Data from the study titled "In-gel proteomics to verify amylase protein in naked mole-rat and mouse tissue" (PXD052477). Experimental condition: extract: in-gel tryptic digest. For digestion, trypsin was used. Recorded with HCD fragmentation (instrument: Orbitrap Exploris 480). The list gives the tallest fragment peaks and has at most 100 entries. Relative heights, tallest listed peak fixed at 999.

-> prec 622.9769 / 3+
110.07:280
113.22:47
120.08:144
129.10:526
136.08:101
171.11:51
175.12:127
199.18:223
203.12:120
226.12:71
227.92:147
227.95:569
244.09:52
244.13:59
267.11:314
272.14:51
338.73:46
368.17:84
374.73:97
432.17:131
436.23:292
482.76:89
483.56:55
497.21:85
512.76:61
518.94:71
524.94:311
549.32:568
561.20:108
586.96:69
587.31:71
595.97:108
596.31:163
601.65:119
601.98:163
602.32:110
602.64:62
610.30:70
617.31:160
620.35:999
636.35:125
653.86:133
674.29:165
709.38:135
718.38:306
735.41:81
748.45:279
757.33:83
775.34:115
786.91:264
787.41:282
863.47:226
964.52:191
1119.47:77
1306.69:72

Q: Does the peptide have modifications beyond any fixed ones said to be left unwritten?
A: Yes, it is modified: oxidation on M1.

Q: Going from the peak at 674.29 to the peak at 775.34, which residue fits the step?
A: Gap 101.05: threonine (T), residue mass 101.05.

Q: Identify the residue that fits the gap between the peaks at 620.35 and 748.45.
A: The difference is 128.10, which corresponds to lysine (K), residue mass 128.09.

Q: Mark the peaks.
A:
| m/z | ion |
|---|---|
| 110.07 | imm H |
| 120.08 | imm F |
| 175.12 | y1 |
| 244.13 | internal-DK |
| 267.11 | a2 |
| 272.14 | y2-NH3 |
| 368.17 | b3-CH4SO |
| 374.73 | y6^2 |
| 432.17 | b3 |
| 436.23 | y3 |
| 482.76 | y8^2 |
| 524.94 | y13^3 |
| 549.32 | y4 |
| 601.65 | p-CH4SO^3 |
| 601.98 | p-CH4SO^3+i |
| 610.30 | b5-CH4SO |
| 620.35 | y5 |
| 653.86 | y11^2 |
| 674.29 | b5 |
| 709.38 | y12-H2O^2 |
| 718.38 | y12^2 |
| 748.45 | y6 |
| 757.33 | b6-H2O |
| 775.34 | b6 |
| 786.91 | y13^2 |
| 787.41 | y13^2+i |
| 863.47 | y7 |
| 964.52 | y8 |
| 1119.47 | b9 |

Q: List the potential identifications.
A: M(+15.99)FHELTQTDKALFNR, probability 0.99